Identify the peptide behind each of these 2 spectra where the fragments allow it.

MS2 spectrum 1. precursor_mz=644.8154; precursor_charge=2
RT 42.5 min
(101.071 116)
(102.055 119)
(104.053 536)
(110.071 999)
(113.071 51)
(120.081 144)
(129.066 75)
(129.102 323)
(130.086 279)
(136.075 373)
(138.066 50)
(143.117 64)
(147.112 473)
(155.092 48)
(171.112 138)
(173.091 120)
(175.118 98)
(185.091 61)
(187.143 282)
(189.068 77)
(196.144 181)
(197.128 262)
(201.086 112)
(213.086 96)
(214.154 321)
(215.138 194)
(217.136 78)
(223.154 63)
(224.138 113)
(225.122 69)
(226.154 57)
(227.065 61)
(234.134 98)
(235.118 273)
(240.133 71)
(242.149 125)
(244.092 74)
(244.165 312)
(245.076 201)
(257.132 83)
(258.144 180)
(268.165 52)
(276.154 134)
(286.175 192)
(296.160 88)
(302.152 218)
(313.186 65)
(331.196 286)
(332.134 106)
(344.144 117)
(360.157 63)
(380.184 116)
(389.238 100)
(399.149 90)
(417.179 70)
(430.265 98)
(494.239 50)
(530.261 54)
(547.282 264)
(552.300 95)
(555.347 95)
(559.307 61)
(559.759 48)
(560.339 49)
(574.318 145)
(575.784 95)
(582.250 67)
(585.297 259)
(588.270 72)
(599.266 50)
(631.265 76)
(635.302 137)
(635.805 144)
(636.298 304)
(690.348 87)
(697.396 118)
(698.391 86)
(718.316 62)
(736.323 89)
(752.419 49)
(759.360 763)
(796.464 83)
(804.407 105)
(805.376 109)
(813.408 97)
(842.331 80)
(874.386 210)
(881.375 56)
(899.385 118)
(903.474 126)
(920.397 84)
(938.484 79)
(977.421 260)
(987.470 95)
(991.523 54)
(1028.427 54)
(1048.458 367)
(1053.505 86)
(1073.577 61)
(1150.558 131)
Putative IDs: {"LGMLDPDERDK": 0.95}
Organism: Sparus aurata; Order taken from the database: P6-D7, E8-D10
Fragment assignments:
* 102.055 = imm E
* 104.053 = imm M
* 129.102 = y(1)-H2O
* 130.086 = y(1)-NH3
* 143.117 = a(2)
* 147.112 = y(1)
* 171.112 = b(2)
* 302.152 = b(3)
* 360.157 = internal-MLD
* 380.184 = y(6)(2+)
* 417.179 = internal-GMLD
* 494.239 = y(8)(2+)
* 530.261 = b(5)
* 547.282 = y(4)
* 559.759 = y(9)(2+)
* 588.270 = y(10)(2+)
* 635.805 = p-H2O(2+)
* 636.298 = p-NH3(2+)
* 759.360 = y(6)
* 874.386 = y(7)
* 987.470 = y(8)
Likely co-fragmented peptide: HPDADSLYLEK (2+), giving b(2) 235.118, y(2) 276.154, y(3) 389.238, y(4) 552.300, b(7) 736.323, y(6) 752.419, b(8) 899.385, y(8) 938.484, y(9) 1053.505, y(10) 1150.558

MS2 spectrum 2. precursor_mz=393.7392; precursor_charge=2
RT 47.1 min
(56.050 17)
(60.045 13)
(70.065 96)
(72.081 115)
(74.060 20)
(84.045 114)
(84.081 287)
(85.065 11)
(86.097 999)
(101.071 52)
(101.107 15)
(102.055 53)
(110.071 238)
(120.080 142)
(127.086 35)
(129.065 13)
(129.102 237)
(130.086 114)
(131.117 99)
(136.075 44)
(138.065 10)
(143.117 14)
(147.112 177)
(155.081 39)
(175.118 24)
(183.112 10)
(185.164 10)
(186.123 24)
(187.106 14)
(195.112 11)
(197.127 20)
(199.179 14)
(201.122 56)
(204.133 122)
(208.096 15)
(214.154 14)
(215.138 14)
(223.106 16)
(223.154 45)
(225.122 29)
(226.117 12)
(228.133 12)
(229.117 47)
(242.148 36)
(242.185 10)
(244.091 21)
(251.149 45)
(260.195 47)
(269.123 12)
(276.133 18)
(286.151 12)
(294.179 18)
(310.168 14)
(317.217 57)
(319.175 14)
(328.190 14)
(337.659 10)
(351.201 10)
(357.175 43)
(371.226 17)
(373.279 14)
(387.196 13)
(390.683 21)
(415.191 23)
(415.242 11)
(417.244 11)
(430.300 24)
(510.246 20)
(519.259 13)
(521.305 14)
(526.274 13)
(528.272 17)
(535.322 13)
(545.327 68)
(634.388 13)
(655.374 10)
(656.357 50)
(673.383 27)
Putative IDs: {"LQDLLGK": 0.50, "IQDLLGK": 0.50}
Fragment assignments for the leading candidate:
* 84.045 = imm Q-NH3
* 84.081 = imm K-NH3
* 86.097 = imm L/I
* 101.071 = imm Q
* 101.107 = imm K
* 129.102 = y(1)-H2O
* 130.086 = y(1)-NH3
* 147.112 = y(1)
* 186.123 = y(2)-H2O
* 187.106 = y(2)-NH3
* 201.122 = internal-DL-CO
* 204.133 = y(2)
* 214.154 = a(2)
* 225.122 = b(2)-NH3
* 229.117 = internal-DL
* 242.148 = b(2)
* 244.091 = internal-QD
* 317.217 = y(3)
* 328.190 = y(6)-H2O(2+)
* 357.175 = b(3)
* 430.300 = y(4)
* 545.327 = y(5)
* 655.374 = y(6)-H2O
* 656.357 = y(6)-NH3
* 673.383 = y(6)

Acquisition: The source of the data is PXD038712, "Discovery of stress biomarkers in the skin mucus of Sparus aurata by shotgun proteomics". The biological material was derived from Sparus aurata. Protease used: trypsin. Instrument: Q Exactive.